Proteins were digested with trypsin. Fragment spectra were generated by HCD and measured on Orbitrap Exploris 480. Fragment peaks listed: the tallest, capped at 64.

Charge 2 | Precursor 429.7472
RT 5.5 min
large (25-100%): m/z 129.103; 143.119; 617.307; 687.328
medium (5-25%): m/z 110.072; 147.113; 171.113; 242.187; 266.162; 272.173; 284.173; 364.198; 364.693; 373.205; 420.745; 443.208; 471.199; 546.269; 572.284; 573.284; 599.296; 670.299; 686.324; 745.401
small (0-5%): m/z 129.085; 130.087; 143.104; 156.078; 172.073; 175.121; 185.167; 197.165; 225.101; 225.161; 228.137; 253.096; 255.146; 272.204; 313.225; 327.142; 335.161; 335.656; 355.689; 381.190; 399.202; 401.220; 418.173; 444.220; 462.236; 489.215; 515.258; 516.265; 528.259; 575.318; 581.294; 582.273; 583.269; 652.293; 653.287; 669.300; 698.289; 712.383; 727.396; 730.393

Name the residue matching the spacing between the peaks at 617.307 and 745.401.
The spacing of 128.094 matches lysine (K), whose residue mass is 128.095.

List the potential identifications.
LKAFDHK (secure)

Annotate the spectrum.
110.072,imm H
129.103,y1-H2O+
130.087,y1-NH3+
147.113,y1+
225.161,b2-NH3+
242.187,b2+
266.162,y2-H2O+
284.173,y2+
313.225,b3+
364.198,y6-H2O++
364.693,y6-NH3++
373.205,y6++
381.190,y3-H2O+
399.202,y3+
420.745,parent-H2O++
462.236,internal KAFD
471.199,internal AFDH
528.259,y4-H2O+
546.269,y4+
575.318,b5+
599.296,y5-H2O+
617.307,y5+
712.383,b6+
727.396,y6-H2O+
745.401,y6+

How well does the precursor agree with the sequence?
Compared with the calculated m/z (429.7452), the error amounts to +4.5 ppm.

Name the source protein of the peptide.
Small ribosomal subunit protein uS10 (rpsJ, A0A8S0X3J1), residues 9 to 15.

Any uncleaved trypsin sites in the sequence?
The number of missed sites is 1: after K2.

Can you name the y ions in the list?
y1, y2, y3, y4, y5 and y6.